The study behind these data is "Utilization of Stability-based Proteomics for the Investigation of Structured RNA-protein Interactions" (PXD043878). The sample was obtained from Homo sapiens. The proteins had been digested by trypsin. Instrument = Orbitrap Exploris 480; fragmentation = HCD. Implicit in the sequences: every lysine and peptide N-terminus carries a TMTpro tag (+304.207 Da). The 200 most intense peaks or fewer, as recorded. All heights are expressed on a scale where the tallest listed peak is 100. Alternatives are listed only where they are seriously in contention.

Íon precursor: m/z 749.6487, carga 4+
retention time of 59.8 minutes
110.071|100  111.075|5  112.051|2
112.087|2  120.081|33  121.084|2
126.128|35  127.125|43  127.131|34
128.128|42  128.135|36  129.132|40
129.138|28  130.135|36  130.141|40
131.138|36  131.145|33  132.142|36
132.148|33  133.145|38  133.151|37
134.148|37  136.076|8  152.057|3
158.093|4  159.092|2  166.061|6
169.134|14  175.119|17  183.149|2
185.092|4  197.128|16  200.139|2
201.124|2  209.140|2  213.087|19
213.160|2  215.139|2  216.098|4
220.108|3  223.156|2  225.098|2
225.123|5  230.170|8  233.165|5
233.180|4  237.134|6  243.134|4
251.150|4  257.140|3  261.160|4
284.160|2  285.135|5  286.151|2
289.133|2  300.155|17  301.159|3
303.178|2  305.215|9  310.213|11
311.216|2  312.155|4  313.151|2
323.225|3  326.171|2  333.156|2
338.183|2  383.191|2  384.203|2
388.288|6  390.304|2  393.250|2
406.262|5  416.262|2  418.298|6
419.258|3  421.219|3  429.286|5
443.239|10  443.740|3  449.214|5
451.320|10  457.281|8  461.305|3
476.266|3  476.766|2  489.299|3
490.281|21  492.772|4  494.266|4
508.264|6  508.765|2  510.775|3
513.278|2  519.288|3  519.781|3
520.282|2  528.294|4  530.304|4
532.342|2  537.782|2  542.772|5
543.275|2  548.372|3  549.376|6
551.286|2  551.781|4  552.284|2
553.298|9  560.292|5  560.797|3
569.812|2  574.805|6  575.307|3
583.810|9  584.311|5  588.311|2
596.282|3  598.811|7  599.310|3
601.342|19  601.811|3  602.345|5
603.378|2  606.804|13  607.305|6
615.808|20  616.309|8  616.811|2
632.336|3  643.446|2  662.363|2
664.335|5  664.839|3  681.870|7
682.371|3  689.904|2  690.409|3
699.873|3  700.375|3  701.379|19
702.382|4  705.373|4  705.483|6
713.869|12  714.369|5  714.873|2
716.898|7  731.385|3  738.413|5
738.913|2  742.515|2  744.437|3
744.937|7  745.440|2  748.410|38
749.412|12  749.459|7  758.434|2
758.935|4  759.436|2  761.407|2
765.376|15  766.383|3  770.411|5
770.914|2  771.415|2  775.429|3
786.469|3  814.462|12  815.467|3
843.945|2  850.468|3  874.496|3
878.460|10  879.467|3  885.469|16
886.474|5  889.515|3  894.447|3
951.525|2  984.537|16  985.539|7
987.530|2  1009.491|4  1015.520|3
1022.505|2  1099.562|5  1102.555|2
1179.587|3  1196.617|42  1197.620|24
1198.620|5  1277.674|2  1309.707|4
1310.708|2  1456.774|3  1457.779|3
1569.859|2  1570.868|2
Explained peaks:
- 175.119: y1 +R
- 303.178: y2 +Q
- 416.262: y3 +L
- 530.304: y4 +N
- 601.342: y5 +A
- 885.469: y7 +HF
- 443.239: y7 2+
- 984.537: y8 +V
- 492.772: y8 2+
- 1099.562: y9 +D
- 1196.617: y10 +P
- 598.811: y10 2+
- 1309.707: y11 +I
- 1456.774: y12 +F
- 1569.859: y13 +L
- 406.262: b1 +T
- 553.298: b2 +M(+15.99)
- 765.376: b4 +PD
- 878.460: b5 +L
- 1015.520: b6 +H
- 508.264: b6 2+
- 1102.555: b7 +S
- 551.781: b7 2+
- 615.808: b8 2+ +Q
- 664.335: b9 2+ +P
- 713.869: b10 2+ +V
- 770.411: b11 2+ +L
- 843.945: b12 2+ +F
- 158.093: y1-NH3
- 286.151: y2-NH3
- 513.278: y4-NH3
- 257.140: y4-NH3 2+
- 731.385: y6-NH3
- 1179.587: y10-NH3
- 489.299: b2-CH4SO
- 632.336: b3-H2O
- 701.379: b4-CH4SO
- 814.462: b5-CH4SO
- 951.525: b6-CH4SO
- 542.772: b7-H2O 2+
- 606.804: b8-H2O 2+
- 761.407: b11-H2O 2+
- 850.468: a5
- 987.530: a6
- 169.134: int PV-CO
- 185.092: int PD-CO
- 197.128: int PV
- 209.140: int VH-CO
- 213.087: int PD
- 213.160: int VL
- 216.098: int SQ
- 223.156: int LH-CO
- 225.098: int HS
- 233.165: int LF-CO
- 237.134: int VH
- 251.150: int LH
- 261.160: int LF
- 285.135: int HF
- 310.213: int PVL
- 312.155: int PDV
- 313.151: int SQP
- 326.171: int PDL
- 333.156: int FAN
- 338.183: int LHS
- 384.203: int VHF
- 449.214: int PDVH
- 457.281: int PVLF
- 596.282: int PDVHF
- 110.071: immonium H
- 112.087: immonium R-NH3
- 120.081: immonium F
- 305.215: intact tag
- 126.128: reporter
- 127.125: reporter
- 127.131: reporter
- 128.128: reporter
- 128.135: reporter
- 129.132: reporter
- 129.138: reporter
- 130.135: reporter
- 130.141: reporter
- 131.138: reporter
- 131.145: reporter
- 132.142: reporter
- 132.148: reporter
- 133.145: reporter
- 133.151: reporter
- 134.148: reporter
- 111.075: immonium H isotope
- 121.084: immonium F isotope
- 311.216: int PVL isotope
- 443.740: y7 2+ isotope
- 508.765: b6 2+ isotope
- 543.275: b7-H2O 2+ isotope
- 552.284: b7 2+ isotope
- 599.310: y10 2+ isotope
- 602.345: y5 isotope
- 607.305: b8-H2O 2+ isotope
- 616.309: b8 2+ isotope
- 616.811: b8 2+ 2nd isotope
- 664.839: b9 2+ isotope
- 702.382: b4-CH4SO isotope
- 714.369: b10 2+ isotope
- 714.873: b10 2+ 2nd isotope
- 766.383: b4 isotope
- 770.914: b11 2+ isotope
- 771.415: b11 2+ 2nd isotope
- 815.467: b5-CH4SO isotope
- 879.467: b5 isotope
- 886.474: y7 isotope
- 985.539: y8 isotope
- 1197.620: y10 isotope
- 1198.620: y10 2nd isotope
- 1310.708: y11 isotope
- 1457.779: y12 isotope
- 1570.868: y13 isotope
Peptide call: TM(+15.99)PDLHSQPVLFIPDVHFANLQR
ID confidence: 99%
Modified residues: oxidation on M2 | Calculated mass: 2994.5710 Da | Explained intensity: 78% | From protein: Grainyhead-like protein 2 homolog (GRHL2, Q6ISB3) | Location: 470-492 | Precursor neutral mass: 2994.566 Da